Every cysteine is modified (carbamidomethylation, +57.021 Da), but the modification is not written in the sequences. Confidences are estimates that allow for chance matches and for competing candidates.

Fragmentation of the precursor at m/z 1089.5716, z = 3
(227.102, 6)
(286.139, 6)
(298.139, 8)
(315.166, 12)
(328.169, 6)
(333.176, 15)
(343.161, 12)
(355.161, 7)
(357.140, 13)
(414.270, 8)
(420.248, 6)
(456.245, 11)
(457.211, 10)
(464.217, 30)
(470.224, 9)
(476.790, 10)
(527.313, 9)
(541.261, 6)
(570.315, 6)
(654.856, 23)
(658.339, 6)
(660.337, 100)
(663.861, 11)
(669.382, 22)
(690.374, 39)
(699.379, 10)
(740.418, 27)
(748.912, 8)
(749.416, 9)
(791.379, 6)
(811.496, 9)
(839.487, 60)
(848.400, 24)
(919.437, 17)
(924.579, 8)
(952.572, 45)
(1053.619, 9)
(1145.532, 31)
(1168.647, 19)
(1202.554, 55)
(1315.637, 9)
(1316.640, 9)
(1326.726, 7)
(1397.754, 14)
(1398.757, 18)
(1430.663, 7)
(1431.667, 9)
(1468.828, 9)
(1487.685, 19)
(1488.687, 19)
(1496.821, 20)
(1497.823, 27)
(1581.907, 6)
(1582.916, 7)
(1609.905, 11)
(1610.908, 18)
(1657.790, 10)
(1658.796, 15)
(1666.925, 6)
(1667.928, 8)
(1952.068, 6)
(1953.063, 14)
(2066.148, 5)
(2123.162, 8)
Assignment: RWNLVAVITDGTAVLGLGDIGPEAGMPVMEGK
ID confidence: 99%
Mods: none | Chemical formula: C144H236N38O44S2 | Explained intensity: 93% | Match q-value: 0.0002 | Species: Acetivibrio thermocellus | Order not fixed by the main ion series: R1-L4, G11-T12, P22-E23, P27-V28, E30-K32
Explained peaks:
660.337: y(6)
839.487: b(7)
1202.554: y(12)
952.572: b(8)
690.374: b(13)-H2O^2+
1145.532: y(11)
464.217: y(4)
1497.823: b(14) isotope
740.418: b(6)
848.400: y(8)
654.856: b(12)-H2O^2+
669.382: b(5)
1496.821: b(14)
1488.687: y(15) isotope
1168.647: b(10)
1487.685: y(15)
1610.908: b(15) isotope
1398.757: b(13) isotope
919.437: y(9)
1658.796: y(17) isotope
333.176: y(3)
1953.063: b(19) isotope
1397.754: b(13)
343.161: internal-GLGD
315.166: y(3)-H2O
1609.905: b(15)
663.861: b(12)^2+
1657.790: y(17)
699.379: b(13)^2+
476.790: b(8)^2+
457.211: internal-PVME
1316.640: y(13) isotope
1315.637: y(13)
1431.667: y(14) isotope
1053.619: b(9)
811.496: a(7)
749.416: b(14)^2+ isotope
527.313: b(9)^2+
1468.828: a(14)
1667.928: b(16) isotope
298.139: internal-PEA
748.912: b(14)^2+
924.579: a(8)
1326.726: b(12)
355.161: internal-GPEA
1582.916: a(15) isotope
1430.663: y(14)
1952.068: b(19)
791.379: y(7)
1666.925: b(16)
286.139: internal-LGD
570.315: b(4)
420.248: b(7)^2+
1581.907: a(15)
328.169: internal-MPV
227.102: internal-PE

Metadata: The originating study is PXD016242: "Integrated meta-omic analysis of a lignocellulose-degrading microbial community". Sample details: organism: SEM1b microbial consortium (Ruminiclostridium thermocellum, Coprothermobacter proteolyticus, Methanothermobacter thermautotrophicus and others); material: cells from culture; medium: spruce cellulose medium; time: 18 h. Proteolysis: trypsin. Instrument = Q Exactive; fragmentation = HCD.